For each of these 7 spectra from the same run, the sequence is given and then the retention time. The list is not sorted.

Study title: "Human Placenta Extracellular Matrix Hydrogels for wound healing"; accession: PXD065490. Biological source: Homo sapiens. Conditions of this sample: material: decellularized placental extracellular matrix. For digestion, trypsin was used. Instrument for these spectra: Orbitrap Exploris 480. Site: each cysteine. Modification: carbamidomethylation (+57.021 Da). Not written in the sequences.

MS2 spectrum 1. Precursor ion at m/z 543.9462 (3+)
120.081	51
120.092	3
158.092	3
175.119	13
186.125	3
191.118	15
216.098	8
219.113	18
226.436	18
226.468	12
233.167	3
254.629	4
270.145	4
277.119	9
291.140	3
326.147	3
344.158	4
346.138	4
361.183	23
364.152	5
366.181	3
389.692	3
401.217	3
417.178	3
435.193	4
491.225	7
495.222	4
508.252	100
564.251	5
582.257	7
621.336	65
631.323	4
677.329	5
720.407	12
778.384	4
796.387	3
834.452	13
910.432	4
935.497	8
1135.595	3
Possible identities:
#1 FAFESITNVIFGER: high, 99%
Assigned peaks:
175.119	y1
361.183	y3
508.252	y4
254.629	y4 2+
621.336	y5
720.407	y6
834.452	y7
935.497	y8
219.113	b2
366.181	b3
495.222	b4
582.257	b5
796.387	b7
910.432	b8
158.092	y1-NH3
344.158	y3-NH3
491.225	y4-NH3
564.251	b5-H2O
677.329	b6-H2O
778.384	b7-H2O
191.118	a2
216.098	TN internal
277.119	FE internal
346.138	FES-H2O internal
364.152	FES internal
120.081	immonium F
Retention time: 103.3 min

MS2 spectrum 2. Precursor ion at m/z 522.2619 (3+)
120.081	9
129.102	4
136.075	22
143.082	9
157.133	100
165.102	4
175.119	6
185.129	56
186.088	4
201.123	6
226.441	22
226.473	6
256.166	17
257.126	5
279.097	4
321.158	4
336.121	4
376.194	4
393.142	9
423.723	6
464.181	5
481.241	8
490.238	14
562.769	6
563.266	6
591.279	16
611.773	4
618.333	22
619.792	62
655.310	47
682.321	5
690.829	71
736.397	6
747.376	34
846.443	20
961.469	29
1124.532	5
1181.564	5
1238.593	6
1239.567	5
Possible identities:
#1 ALAAGGYDVEKNNSR: high, 99%
Assigned peaks:
175.119	y1
376.194	y3
490.238	y4
618.333	y5
747.376	y6
846.443	y7
423.723	y7 2+
961.469	y8
481.241	y8 2+
1124.532	y9
562.769	y9 2+
1181.564	y10
591.279	y10 2+
619.792	y11 2+
655.310	y12 2+
690.829	y13 2+
185.129	b2
256.166	b3
682.321	y13-NH3 2+
157.133	a2
143.082	AA internal
186.088	AGG internal
257.126	AAGG internal
279.097	YD internal
336.121	GYD internal
393.142	GGYD internal
136.075	immonium Y
563.266	y9 2+ isotope
Retention time: 69.1 min

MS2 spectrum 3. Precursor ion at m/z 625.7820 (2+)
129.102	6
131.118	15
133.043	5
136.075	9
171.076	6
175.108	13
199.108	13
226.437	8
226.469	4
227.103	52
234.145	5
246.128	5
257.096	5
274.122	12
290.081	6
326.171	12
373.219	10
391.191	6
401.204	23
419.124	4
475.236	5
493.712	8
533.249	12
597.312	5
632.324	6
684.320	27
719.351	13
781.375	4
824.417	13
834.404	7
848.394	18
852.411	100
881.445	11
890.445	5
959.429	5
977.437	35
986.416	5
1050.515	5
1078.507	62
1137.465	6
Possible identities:
#1 LCEESVCPTR: fairly high, 90%
Assigned peaks:
373.219	y3
533.249	y4
632.324	y5
719.351	y6
848.394	y7
977.437	y8
1137.465	y9
274.122	b2
959.429	y8-H2O
246.128	a2
419.124	CEE internal
133.043	immonium C(cam)
Retention time: 10.9 min

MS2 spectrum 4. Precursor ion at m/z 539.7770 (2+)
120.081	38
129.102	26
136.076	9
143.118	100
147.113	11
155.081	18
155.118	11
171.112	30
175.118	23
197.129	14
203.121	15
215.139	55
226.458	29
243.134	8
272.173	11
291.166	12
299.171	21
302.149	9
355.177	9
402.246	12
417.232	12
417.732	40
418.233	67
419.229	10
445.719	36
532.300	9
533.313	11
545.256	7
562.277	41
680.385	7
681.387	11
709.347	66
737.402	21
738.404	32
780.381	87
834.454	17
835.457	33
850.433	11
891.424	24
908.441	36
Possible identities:
#1 GLQAFCNLR: high, 99%
Assigned peaks:
175.118	y1
402.246	y3
562.277	y4
709.347	y5
355.177	y5 2+
780.381	y6
908.441	y7
171.112	b2
299.171	b3
545.256	y4-NH3
143.118	a2
120.081	immonium F
Retention time: 86.4 min

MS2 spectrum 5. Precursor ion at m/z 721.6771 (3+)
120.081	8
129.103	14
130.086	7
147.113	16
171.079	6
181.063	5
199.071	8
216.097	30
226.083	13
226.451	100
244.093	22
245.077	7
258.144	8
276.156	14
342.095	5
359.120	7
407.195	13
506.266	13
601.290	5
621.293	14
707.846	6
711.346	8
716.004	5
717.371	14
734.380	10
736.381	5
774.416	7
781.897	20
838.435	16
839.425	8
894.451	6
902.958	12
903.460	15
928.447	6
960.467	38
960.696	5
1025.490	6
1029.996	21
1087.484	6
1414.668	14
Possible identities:
#1 NEDELELRESDVIDVMEK: high, 99%
Assigned peaks:
147.113	y1
276.156	y2
407.195	y3
506.266	y4
621.293	y5
734.380	y6
717.371	y12 2+
781.897	y13 2+
838.435	y14 2+
902.958	y15 2+
960.467	y16 2+
244.093	b2
359.120	b3
129.103	y1-H2O
130.086	y1-NH3
258.144	y2-H2O
894.451	y15-NH3 2+
226.083	b2-H2O
342.095	b3-NH3
216.097	a2
716.004	p-NH3 3+
245.077	ED internal
903.460	y15 2+ isotope
Retention time: 97.4 min

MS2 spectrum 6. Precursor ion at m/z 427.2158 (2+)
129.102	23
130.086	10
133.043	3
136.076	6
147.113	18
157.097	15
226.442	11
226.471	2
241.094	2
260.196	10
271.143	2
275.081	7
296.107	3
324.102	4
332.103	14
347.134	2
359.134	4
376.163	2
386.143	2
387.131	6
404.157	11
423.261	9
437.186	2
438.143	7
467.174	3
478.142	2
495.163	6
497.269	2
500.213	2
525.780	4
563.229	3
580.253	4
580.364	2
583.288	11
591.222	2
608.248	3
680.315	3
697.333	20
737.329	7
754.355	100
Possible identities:
#1 VGNCYLK: high, 99%
Assigned peaks:
147.113	y1
260.196	y2
423.261	y3
583.288	y4
697.333	y5
754.355	y6
157.097	b2
271.143	b3
130.086	y1-NH3
737.329	y6-NH3
129.102	a2
275.081	NC internal
296.107	CY-CO internal
324.102	CY internal
332.103	GNC internal
437.186	CYL internal
438.143	NCY internal
495.163	GNCY internal
133.043	immonium C(cam)
136.076	immonium Y
Retention time: 7.9 min

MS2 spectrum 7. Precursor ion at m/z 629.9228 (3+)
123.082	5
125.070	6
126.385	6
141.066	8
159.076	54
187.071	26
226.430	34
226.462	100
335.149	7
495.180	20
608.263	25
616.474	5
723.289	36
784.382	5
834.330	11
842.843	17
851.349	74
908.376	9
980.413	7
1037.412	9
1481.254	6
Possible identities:
#1 DAGGRYCQEQDLCCR: high, 99%
Assigned peaks:
335.149	y2
495.180	y3
608.263	y4
723.289	y5
851.349	y6
187.071	b2
1037.412	b9
834.330	y6-NH3
159.076	a2
Retention time: 58.2 min